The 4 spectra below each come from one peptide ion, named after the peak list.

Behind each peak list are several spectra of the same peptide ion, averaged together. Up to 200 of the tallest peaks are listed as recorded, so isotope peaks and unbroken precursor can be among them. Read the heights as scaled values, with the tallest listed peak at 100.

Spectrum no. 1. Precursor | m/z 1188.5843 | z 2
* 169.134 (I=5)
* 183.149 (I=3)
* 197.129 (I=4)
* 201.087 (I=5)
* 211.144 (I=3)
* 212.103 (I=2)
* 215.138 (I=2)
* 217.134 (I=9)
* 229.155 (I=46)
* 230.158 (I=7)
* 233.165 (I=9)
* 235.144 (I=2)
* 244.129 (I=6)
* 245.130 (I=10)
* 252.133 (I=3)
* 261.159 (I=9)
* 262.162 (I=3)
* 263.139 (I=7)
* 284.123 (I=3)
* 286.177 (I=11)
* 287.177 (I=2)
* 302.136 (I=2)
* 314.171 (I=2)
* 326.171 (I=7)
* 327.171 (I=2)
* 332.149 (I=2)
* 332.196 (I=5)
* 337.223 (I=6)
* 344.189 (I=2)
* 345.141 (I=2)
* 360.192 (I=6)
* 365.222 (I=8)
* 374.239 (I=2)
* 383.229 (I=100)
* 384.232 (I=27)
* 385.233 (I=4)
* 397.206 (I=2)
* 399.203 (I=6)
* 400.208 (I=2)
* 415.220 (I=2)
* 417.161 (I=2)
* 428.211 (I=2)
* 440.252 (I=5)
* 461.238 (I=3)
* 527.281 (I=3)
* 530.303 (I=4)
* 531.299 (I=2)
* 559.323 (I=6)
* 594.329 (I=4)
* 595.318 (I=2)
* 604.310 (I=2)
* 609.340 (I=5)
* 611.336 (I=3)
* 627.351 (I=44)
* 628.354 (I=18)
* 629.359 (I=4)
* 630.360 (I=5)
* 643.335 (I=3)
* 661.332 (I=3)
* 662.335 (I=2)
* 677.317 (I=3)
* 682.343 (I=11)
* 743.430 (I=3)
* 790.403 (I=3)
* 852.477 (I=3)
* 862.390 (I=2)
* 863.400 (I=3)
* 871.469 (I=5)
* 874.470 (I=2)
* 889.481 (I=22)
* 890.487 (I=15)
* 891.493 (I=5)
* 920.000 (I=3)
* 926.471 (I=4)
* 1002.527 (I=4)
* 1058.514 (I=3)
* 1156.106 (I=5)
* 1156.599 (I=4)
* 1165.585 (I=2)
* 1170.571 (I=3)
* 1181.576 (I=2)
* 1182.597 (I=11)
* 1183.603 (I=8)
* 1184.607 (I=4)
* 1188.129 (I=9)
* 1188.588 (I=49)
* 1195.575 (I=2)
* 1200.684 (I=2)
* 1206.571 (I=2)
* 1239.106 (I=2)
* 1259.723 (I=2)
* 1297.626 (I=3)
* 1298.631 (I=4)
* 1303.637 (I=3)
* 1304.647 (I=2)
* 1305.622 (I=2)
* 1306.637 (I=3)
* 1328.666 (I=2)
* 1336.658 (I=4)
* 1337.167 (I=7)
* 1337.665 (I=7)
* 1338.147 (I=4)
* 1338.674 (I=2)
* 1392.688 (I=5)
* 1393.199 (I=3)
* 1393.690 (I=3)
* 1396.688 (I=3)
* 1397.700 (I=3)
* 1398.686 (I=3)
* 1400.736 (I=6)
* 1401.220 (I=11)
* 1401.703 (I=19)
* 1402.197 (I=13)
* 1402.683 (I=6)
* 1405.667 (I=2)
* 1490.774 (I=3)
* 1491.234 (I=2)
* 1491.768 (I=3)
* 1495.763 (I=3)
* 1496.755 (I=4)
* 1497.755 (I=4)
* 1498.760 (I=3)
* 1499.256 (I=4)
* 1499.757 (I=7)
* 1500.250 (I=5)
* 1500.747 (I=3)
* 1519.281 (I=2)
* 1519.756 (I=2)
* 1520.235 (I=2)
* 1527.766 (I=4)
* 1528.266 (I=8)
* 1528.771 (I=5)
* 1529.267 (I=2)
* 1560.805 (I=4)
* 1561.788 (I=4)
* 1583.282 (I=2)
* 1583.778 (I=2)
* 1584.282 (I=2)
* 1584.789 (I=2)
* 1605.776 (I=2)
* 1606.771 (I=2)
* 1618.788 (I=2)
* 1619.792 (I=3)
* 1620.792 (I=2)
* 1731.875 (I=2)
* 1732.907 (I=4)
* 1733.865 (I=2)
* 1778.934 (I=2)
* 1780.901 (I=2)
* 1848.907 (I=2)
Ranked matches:
1. TAVEDEHVVVDGNHMLAGQNLK | strong
Annotation:
ion	m/z
y3	374.239
y5	559.323
y6	630.360
y7	743.430
b8-H2O	863.400
y8	874.470
y11-NH3	1165.585
y11	1182.597
y11 M+1	1183.603
y11 M+2	1184.607
parent++	1188.588
y12	1297.626
y12 M+1	1298.631
y13	1396.688
y13 M+1	1397.700
y13 M+2	1398.686
y14	1495.763
y14 M+1	1496.755
y14 M+2	1497.755
y14 M+3	1498.760
y16	1731.875
y16 M+1	1732.907

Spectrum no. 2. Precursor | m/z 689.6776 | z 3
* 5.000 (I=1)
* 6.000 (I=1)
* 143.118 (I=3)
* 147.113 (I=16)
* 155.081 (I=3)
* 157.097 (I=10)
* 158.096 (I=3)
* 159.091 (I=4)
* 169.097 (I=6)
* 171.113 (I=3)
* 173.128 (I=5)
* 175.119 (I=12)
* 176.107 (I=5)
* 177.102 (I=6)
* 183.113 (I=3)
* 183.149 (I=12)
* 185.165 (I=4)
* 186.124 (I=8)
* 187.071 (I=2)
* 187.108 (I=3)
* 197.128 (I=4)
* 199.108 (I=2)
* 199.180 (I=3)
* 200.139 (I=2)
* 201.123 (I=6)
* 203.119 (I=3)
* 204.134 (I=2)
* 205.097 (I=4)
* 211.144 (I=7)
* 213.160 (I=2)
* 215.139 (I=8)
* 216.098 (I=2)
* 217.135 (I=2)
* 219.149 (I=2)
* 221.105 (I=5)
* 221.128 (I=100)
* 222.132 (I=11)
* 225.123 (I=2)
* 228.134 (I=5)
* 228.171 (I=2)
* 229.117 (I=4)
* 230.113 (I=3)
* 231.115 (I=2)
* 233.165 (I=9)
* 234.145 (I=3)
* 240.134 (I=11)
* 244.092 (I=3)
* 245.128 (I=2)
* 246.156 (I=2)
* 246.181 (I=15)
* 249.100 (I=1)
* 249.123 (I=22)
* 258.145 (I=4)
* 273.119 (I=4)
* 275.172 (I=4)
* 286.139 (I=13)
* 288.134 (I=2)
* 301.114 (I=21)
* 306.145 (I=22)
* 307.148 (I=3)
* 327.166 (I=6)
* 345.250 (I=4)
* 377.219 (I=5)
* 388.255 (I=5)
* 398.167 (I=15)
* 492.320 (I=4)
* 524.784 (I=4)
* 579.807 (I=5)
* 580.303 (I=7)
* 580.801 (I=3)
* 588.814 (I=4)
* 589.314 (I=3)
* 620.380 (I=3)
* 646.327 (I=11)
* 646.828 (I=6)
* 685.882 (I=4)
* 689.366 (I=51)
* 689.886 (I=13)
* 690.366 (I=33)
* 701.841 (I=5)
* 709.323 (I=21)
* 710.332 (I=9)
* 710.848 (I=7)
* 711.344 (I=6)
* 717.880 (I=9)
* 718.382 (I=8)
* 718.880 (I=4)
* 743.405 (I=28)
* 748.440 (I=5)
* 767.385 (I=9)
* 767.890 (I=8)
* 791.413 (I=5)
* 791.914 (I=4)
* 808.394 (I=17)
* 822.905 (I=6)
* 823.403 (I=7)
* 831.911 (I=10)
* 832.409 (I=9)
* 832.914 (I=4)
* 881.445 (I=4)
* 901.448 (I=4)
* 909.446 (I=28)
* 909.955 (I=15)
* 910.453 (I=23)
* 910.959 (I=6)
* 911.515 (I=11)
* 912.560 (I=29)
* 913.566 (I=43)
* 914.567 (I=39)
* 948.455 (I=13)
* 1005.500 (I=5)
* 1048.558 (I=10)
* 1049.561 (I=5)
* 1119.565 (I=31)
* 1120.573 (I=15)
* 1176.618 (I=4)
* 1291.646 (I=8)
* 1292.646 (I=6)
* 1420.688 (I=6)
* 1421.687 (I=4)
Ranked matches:
1. TFGVEIEN(+0.98)QHYQQFVVK | very strong
Protein: 3-phosphoshikimate 1-carboxyvinyltransferase (aroA, P0A6D3)
Annotation:
ion	m/z
y1	147.113
y3++	173.128
a2	221.128
a2 M+1	222.132
y2-H2O	228.171
y2	246.181
b2	249.123
GVE internal	286.139
b3-H2O	288.134
b3	306.145
b3 M+1	307.148
y3	345.250
y4	492.320
y8++	524.784
y9-NH3++	580.303
y9-NH3++ M+1	580.801
y9++	588.814
y9++ M+1	589.314
y5	620.380
y10++	646.327
y10++ M+1	646.828
y11-H2O++	701.841
y11++	710.848
y11++ M+1	711.344
y6	748.440
y12++	767.385
y12++ M+1	767.890
y13-H2O++	822.905
y13-H2O++ M+1	823.403
y13++	831.911
y13++ M+1	832.409
y13++ M+2	832.914
y14++	881.445
y15-NH3++	901.448
y8	1048.558
y8 M+1	1049.561
y9	1176.618
y10	1291.646
y10 M+1	1292.646
y11	1420.688
y11 M+1	1421.687

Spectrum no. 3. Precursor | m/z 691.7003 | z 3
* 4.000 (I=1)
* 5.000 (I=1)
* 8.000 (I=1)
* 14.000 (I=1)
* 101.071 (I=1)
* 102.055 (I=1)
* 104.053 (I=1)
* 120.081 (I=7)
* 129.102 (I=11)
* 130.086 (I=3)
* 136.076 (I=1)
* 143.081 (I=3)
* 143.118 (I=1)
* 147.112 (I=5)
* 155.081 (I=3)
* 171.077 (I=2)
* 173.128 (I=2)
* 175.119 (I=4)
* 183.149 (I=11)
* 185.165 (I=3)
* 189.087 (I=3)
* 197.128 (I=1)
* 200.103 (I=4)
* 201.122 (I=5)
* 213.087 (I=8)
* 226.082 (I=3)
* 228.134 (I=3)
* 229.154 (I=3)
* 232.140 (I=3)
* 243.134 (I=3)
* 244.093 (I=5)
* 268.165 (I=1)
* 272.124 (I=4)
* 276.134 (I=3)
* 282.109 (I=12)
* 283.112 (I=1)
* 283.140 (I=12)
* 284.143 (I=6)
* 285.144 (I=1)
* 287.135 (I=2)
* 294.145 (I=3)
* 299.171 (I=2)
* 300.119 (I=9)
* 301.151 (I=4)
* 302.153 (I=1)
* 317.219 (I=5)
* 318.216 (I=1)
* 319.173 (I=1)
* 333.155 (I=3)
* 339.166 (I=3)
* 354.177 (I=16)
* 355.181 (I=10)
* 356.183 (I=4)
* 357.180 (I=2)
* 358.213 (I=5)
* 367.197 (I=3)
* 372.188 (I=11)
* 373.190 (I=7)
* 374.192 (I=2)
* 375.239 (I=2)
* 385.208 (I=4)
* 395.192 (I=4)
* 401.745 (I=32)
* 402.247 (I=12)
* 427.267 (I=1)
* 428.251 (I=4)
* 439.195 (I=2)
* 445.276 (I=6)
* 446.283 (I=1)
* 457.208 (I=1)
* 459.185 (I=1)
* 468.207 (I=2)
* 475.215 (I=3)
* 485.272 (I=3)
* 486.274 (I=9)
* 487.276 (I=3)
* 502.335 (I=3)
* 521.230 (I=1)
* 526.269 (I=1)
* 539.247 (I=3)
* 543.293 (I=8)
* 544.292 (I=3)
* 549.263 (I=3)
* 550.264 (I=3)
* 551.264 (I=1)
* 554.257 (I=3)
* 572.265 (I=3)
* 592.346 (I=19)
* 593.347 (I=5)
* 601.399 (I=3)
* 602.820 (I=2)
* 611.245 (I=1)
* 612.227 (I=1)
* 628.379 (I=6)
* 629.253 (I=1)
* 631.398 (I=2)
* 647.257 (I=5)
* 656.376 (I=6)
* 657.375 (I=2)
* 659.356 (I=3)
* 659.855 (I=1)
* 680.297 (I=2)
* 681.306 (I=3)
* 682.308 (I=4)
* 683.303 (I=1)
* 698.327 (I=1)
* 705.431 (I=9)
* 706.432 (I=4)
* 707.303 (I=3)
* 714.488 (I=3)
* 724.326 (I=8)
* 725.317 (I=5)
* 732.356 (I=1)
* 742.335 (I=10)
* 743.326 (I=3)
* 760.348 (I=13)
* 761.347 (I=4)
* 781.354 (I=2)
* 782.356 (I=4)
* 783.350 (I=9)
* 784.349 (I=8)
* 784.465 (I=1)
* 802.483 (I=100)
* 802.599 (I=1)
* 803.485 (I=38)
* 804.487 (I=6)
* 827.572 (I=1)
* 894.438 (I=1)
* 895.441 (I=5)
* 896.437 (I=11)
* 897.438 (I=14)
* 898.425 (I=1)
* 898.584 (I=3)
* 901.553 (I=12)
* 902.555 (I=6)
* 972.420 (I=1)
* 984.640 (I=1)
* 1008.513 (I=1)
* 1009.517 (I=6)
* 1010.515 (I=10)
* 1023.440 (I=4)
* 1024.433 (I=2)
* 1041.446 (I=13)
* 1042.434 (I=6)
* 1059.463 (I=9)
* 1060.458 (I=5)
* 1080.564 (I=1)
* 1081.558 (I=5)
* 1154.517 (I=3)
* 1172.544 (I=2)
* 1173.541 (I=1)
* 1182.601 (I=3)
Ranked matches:
1. STTGQGDLPDSIVPLFQGIK | very strong
Protein: Flavodoxin YqcA (yqcA, P65367)
Annotation:
ion	m/z
Q immonium	101.071
F immonium	120.081
y1-H2O	129.102
y1-NH3	130.086
y1	147.112
b2-H2O	171.077
SI-CO internal	173.128
b2	189.087
VP internal	197.128
SI internal	201.122
PD internal	213.087
b3-H2O	272.124
FQ internal	276.134
PDS-H2O internal	282.109
PDS-H2O internal M+1	283.112
TGQ internal	287.135
QGI internal	299.171
PDS internal	300.119
y3	317.219
FQG internal	333.155
PLF internal	358.213
y7++	401.745
y7++ M+1	402.247
y4-H2O	427.267
y4-NH3	428.251
y4	445.276
y4 M+1	446.283
b5-H2O	457.208
b5	475.215
PLFQ internal	486.274
PLFQ internal M+1	487.276
PLFQG internal	543.293
PLFQG internal M+1	544.292
y5	592.346
y5 M+1	593.347
b7-H2O	629.253
b7	647.257
PLFQGI internal	656.376
PLFQGI internal M+1	657.375
y6	705.431
y6 M+1	706.432
a8	732.356
b8-H2O	742.335
b8-NH3	743.326
b8	760.348
b8 M+1	761.347
y7	802.483
y7 M+1	803.485
y7 M+2	804.487
y8	901.553
y8 M+1	902.555
b10	972.420
b11-H2O	1041.446
b11-NH3	1042.434
b11	1059.463
b11 M+1	1060.458
b12	1172.544
b12 M+1	1173.541

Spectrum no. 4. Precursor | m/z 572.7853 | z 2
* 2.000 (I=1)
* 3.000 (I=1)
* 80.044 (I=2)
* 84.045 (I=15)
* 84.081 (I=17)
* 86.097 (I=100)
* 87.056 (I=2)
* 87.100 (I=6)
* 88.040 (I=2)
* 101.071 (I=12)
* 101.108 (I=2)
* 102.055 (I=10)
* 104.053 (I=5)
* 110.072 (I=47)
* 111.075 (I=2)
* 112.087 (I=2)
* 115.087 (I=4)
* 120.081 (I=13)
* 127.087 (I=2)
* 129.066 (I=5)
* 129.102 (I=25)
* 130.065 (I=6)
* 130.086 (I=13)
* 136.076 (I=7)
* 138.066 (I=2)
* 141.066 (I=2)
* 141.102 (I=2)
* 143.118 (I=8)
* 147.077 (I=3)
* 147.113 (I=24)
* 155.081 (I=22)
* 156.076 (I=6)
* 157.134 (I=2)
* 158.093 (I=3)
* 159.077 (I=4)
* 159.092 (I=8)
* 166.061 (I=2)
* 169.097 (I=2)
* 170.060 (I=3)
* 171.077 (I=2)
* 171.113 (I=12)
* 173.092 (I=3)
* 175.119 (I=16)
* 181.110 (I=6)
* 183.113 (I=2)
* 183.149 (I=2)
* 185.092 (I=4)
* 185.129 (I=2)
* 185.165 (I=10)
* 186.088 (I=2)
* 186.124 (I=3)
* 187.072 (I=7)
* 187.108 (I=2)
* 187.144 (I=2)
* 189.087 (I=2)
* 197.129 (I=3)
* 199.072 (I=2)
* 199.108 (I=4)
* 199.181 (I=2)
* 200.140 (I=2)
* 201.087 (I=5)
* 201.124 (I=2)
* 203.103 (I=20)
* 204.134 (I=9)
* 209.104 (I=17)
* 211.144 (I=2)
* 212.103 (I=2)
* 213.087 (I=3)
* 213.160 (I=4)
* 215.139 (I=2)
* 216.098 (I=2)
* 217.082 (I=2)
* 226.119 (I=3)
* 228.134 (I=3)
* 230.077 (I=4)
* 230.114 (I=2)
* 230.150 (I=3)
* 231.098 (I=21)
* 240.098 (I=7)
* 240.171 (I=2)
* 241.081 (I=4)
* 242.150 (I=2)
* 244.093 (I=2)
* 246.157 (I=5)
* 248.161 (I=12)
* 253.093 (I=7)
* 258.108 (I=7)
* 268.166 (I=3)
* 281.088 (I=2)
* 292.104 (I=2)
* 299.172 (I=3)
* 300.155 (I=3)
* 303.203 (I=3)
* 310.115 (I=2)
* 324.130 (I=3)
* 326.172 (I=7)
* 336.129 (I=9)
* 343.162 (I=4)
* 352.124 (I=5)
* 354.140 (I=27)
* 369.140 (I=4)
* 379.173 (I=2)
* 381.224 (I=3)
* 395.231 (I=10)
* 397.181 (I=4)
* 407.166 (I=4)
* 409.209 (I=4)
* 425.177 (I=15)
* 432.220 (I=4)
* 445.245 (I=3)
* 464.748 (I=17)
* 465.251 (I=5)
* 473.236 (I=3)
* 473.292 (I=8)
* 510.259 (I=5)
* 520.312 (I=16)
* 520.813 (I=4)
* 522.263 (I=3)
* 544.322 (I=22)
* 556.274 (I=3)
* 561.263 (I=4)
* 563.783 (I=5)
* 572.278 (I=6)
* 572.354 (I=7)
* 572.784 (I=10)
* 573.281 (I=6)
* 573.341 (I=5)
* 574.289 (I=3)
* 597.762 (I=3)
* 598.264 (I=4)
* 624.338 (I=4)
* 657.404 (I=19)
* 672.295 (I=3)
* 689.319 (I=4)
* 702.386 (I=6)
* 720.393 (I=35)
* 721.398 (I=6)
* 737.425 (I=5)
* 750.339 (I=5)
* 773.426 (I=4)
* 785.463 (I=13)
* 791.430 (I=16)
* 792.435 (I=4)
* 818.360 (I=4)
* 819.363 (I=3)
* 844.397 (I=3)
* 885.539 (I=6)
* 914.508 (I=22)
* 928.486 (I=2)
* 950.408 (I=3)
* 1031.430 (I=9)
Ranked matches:
1. TDHAPLDFTK | very strong
Protein: Protein YmcF (ymcF, P0DPC8)
Annotation:
ion	m/z
K-NH3 immonium	84.081
L/I immonium	86.097
L/I immonium M+1	87.100
D immonium	88.040
K immonium	101.108
H immonium	110.072
H immonium M+1	111.075
F immonium	120.081
y1-H2O	129.102
y1-NH3	130.086
AP-CO internal	141.102
y1	147.113
AP internal	169.097
HA-CO internal	181.110
PL-CO internal	183.149
a2	189.087
b2-H2O	199.072
HA internal	209.104
PL internal	211.144
b2	217.082
y2-H2O	230.150
y2	248.161
DH internal	253.093
DHA internal	324.130
PLD internal	326.172
b3-H2O	336.129
b3	354.140
y3	395.231
a4	397.181
b4-H2O	407.166
b4	425.177
y8++	464.748
y8++ M+1	465.251
PLDF internal	473.236
y4	510.259
y9++	522.263
parent-H2O++	563.783
parent++	572.784
parent++ M+1	573.281
PLDFT internal	574.289
y6-H2O	702.386
y6	720.393
y6 M+1	721.398
b7	750.339
y7-H2O	773.426
y7	791.430
y7 M+1	792.435
y8	928.486

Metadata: Taxon: Escherichia coli. The method of fragmentation was HCD.